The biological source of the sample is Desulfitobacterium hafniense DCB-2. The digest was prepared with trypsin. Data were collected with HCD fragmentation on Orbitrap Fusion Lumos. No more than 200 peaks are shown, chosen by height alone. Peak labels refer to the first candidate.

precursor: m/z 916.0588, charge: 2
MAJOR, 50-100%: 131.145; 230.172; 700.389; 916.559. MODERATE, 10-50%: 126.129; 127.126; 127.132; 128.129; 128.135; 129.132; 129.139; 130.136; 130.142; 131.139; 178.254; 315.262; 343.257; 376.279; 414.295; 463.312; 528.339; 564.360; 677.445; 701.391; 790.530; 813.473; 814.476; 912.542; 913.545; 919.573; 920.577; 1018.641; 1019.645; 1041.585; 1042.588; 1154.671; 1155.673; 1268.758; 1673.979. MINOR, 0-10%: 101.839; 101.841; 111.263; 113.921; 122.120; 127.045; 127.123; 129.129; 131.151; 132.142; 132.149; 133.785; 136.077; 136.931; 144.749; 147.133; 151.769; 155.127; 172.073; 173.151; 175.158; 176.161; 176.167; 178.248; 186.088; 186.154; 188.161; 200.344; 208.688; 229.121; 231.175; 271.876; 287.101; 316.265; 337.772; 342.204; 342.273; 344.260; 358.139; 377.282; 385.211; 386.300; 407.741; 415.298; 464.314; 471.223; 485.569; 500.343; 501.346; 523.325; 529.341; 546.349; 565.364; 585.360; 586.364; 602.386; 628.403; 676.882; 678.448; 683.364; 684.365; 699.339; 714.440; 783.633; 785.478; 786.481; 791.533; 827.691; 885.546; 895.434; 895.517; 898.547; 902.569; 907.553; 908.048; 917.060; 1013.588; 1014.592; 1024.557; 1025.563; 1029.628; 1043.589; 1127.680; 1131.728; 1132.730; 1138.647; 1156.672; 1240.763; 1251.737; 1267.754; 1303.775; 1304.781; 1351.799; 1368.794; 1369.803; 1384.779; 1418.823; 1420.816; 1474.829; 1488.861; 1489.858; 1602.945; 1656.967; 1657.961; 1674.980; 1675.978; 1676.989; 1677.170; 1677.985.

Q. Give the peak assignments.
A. 376.279 -> y1 +K(tmt); 463.312 -> y2 +S; 564.360 -> y3 +T; 677.445 -> y4 +L; 790.530 -> y5 +I; 919.573 -> y6 +E; 1018.641 -> y7 +V; 1131.728 -> y8 +I; 1303.775 -> y10 +GD; 1488.861 -> y12 +AN; 343.257 -> b1 +(tmt)-L; 414.295 -> b2 +A; 528.339 -> b3 +N; 585.360 -> b4 +G; 700.389 -> b5 +D; 813.473 -> b6 +I; 912.542 -> b7 +V; 1041.585 -> b8 +E; 1154.671 -> b9 +I; 1267.754 -> b10 +L; 1368.794 -> b11 +T; 546.349 -> y3-H2O; 683.364 -> b5-NH3; 895.517 -> b7-NH3; 1024.557 -> b8-NH3; 315.262 -> a1; 386.300 -> a2; 500.343 -> a3; 785.478 -> a6; 1013.588 -> a8; 907.553 -> precursor-NH3++; 172.073 -> int. NG; 186.088 -> int. AN; 229.121 -> int. DI; 287.101 -> int. NGD; 342.204 -> int. IVE; 358.139 -> int. ANGD; 385.211 -> int. GDIV; 230.172 -> intact tag; 126.129 -> tag reporter; 127.123 -> tag reporter; 127.126 -> tag reporter; 127.132 -> tag reporter; 128.129 -> tag reporter; 128.135 -> tag reporter; 129.129 -> tag reporter; 129.132 -> tag reporter; 129.139 -> tag reporter; 130.136 -> tag reporter; 130.142 -> tag reporter; 131.139 -> tag reporter; 131.145 -> tag reporter; 131.151 -> tag reporter; 132.142 -> tag reporter iso1; 132.149 -> tag reporter iso1; 231.175 -> intact tag iso1; 316.265 -> a1 iso1; 344.260 -> b1 iso1; 377.282 -> y1 iso1; 415.298 -> b2 iso1; 464.314 -> y2 iso1; 501.346 -> a3 iso1; 529.341 -> b3 iso1; 565.364 -> y3 iso1; 678.448 -> y4 iso1; 684.365 -> b5-NH3 iso1; 701.391 -> b5 iso1; 786.481 -> a6 iso1; 791.533 -> y5 iso1; 814.476 -> b6 iso1; 908.048 -> precursor-NH3++ iso1; 913.545 -> b7 iso1; 920.577 -> y6 iso1; 1019.645 -> y7 iso1; 1025.563 -> b8-NH3 iso1; 1042.588 -> b8 iso1; 1043.589 -> b8 iso2; 1132.730 -> y8 iso1

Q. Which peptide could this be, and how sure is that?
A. (tmt)-LANGDIVEILTSK(tmt)
Certainty: firm

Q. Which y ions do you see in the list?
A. y1, y2, y3, y4, y5, y6, y7, y8, y10 and y12.